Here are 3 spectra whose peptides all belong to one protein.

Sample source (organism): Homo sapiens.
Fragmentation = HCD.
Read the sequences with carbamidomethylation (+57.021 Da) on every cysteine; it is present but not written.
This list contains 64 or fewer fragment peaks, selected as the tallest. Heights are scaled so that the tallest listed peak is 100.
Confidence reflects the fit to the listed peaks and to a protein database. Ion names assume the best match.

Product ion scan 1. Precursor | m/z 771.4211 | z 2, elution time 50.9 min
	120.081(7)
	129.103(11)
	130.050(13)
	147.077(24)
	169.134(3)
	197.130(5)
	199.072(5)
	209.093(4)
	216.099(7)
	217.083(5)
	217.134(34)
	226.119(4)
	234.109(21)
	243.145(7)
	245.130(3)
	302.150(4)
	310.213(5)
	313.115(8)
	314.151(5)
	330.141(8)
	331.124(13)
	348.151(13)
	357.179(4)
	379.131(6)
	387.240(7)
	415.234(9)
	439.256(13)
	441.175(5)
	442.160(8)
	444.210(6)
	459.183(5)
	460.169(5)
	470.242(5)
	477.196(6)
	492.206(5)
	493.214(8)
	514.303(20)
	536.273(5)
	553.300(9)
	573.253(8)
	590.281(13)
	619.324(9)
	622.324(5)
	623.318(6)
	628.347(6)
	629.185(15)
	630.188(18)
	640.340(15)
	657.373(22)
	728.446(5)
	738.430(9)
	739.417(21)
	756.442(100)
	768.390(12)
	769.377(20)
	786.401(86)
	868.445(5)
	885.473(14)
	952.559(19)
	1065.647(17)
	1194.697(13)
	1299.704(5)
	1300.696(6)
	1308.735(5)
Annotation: 120.08 = imm(F) | 130.05 = y1-NH3+ | 147.08 = y1+ | 169.13 = int(VP-CO) | 197.13 = int(VP) | 216.10 = y2-H2O+ | 217.08 = y2-NH3+ | 217.13 = int(PF-CO) | 226.12 = b2-NH3+ | 234.11 = y2+ | 243.15 = b2+ | 245.13 = int(PF) | 302.15 = int(PFG) | 310.21 = int(LVP) | 330.14 = y3-H2O+ | 331.12 = y3-NH3+ | 348.15 = y3+ | 357.18 = int(LEN) | 415.23 = int(PFGL) | 439.26 = int(PVLE) | 444.21 = int(LENS) | 459.18 = y4-H2O+ | 460.17 = y4-NH3+ | 470.24 = b4-NH3+ | 477.20 = y4+ | 514.30 = int(PFGLV) | 553.30 = int(PVLEN) | 573.25 = y5-NH3+ | 590.28 = y5+ | 640.34 = b6-NH3+ | 657.37 = b6+ | 728.45 = a7+ | 738.43 = b7-H2O+ | 739.42 = b7-NH3+ | 756.44 = b7+ | 768.39 = y7-H2O+ | 769.38 = y7-NH3+ | 786.40 = y7+ | 868.45 = y8-NH3+ | 885.47 = y8+ | 952.56 = b9+ | 1065.65 = b10+ | 1194.70 = b11+ | 1299.70 = y12+ | 1308.74 = b12+
Call: KNPFGLVPVLENSQ, high

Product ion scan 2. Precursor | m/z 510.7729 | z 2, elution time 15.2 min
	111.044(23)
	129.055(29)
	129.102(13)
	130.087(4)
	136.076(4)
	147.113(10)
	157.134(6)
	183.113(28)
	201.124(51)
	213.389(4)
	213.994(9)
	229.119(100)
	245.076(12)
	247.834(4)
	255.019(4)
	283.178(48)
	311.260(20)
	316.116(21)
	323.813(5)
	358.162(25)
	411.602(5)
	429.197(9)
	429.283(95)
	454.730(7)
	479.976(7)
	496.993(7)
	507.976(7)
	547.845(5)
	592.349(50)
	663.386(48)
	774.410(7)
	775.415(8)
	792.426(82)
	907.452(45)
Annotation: 129.10 = y1-H2O+ | 130.09 = y1-NH3+ | 136.08 = imm(Y) | 147.11 = y1+ | 201.12 = a2+ | 229.12 = b2+ | 245.08 = int(DE) | 283.18 = int(PGK) | 316.12 = int(DEA) | 358.16 = b3+ | 429.20 = b4+ | 429.28 = y4+ | 592.35 = y5+ | 663.39 = y6+ | 774.41 = y7-H2O+ | 792.43 = y7+ | 907.45 = y8+
Call: LDEAYPGKK, high

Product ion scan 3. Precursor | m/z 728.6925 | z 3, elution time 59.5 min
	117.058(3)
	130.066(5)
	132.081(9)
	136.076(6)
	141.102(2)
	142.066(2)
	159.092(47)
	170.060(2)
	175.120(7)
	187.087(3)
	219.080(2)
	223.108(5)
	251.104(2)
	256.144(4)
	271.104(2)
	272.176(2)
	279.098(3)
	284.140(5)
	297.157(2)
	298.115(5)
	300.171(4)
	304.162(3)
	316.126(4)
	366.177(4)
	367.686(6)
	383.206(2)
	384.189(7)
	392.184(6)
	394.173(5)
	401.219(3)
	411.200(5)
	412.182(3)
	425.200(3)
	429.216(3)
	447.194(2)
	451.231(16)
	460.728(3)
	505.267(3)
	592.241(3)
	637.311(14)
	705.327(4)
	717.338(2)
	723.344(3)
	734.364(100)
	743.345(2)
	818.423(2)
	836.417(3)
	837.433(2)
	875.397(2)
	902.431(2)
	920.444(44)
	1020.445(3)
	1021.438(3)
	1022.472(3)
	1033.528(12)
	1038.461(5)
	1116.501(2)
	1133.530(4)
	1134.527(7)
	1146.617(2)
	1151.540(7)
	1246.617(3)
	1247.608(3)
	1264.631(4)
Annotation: 136.08 = imm(Y) | 159.09 = imm(W) | 175.12 = y1+ | 219.08 = int(SM) | 251.10 = int(DY-CO) | 256.14 = int(WP-CO) | 272.18 = int(IW-CO) | 279.10 = int(DY) | 284.14 = int(WP) | 298.12 = b4-H2O+ | 300.17 = int(IW) | 304.16 = y2+ | 316.13 = b4+ | 367.69 = y5++ | 392.18 = int(IDY) | 411.20 = b5-H2O+ | 412.18 = b5-NH3+ | 447.19 = int(SMID) | 451.23 = y3+ | 460.73 = y6++ | 505.27 = int(IDYL) | 637.31 = y4+ | 717.34 = y5-NH3+ | 734.36 = y5+ | 743.35 = b8-NH3+ | 875.40 = b9+ | 902.43 = y6-H2O+ | 920.44 = y6+ | 1020.45 = b10-H2O+ | 1021.44 = b10-NH3+ | 1033.53 = y7+ | 1038.46 = b10+ | 1133.53 = b11-H2O+ | 1134.53 = b11-NH3+ | 1146.62 = y8+ | 1151.54 = b11+ | 1246.62 = b12-H2O+ | 1247.61 = b12-NH3+ | 1264.63 = b12+
Call: GGNSISMIDYLIWPWFER, high

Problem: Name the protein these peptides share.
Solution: Glutathione S-transferase omega-1 (GSTO1, P78417).

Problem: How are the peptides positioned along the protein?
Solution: KNPFGLVPVLENSQ (66-79), LDEAYPGKK (93-101), GGNSISMIDYLIWPWFER (166-183).

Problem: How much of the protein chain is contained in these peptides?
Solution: Coverage 17% (41/241 residues).